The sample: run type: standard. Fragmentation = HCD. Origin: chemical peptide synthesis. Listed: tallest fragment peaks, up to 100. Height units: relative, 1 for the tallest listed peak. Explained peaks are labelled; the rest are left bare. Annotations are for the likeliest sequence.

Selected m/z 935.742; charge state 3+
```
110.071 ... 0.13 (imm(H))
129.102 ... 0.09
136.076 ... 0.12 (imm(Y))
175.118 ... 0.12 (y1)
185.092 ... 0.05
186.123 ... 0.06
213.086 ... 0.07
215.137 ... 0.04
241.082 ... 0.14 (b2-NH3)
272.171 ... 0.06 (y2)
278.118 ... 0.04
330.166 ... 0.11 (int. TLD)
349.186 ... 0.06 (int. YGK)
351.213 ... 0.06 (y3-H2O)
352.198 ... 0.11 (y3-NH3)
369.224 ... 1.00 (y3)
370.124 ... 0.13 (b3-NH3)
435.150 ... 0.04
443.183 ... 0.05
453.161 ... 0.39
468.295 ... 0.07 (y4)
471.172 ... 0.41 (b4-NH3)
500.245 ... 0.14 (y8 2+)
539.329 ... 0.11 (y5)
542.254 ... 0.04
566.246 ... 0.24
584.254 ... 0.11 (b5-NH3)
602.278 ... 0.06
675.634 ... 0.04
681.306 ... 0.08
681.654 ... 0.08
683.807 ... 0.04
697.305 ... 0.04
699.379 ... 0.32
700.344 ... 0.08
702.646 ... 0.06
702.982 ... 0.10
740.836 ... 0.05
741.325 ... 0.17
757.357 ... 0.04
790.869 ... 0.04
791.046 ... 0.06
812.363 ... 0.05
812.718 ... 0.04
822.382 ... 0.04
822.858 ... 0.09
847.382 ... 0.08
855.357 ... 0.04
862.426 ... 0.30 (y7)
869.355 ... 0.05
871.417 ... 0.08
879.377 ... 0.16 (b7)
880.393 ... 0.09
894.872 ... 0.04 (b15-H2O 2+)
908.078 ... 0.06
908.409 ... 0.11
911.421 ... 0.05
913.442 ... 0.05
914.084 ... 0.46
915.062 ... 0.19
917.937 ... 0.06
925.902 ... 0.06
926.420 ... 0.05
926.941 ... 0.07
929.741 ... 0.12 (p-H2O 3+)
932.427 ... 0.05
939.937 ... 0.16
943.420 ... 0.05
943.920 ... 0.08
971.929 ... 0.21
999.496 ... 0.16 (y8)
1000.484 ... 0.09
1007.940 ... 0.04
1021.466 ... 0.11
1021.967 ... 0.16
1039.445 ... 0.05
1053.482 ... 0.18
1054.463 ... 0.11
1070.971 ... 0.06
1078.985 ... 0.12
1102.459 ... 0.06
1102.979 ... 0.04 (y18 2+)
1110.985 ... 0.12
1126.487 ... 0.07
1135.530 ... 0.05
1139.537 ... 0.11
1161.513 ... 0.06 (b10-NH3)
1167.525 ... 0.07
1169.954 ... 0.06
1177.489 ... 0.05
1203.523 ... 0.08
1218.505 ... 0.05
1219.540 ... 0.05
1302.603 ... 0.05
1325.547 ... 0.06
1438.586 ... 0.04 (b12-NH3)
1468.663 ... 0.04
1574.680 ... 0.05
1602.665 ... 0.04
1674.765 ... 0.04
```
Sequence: QEETLDYGKNYNYGMHYC(+57.02)AVPPR (0.90)
Formula: C123H177N33O39S2; Calculated mass: 2804.2323 Da; Intensity explained: 36%; Cleavages seen: 9 of 22; Stretches of unproven order: Q1-L5, D6-Y7, G8-M15, Y17-C18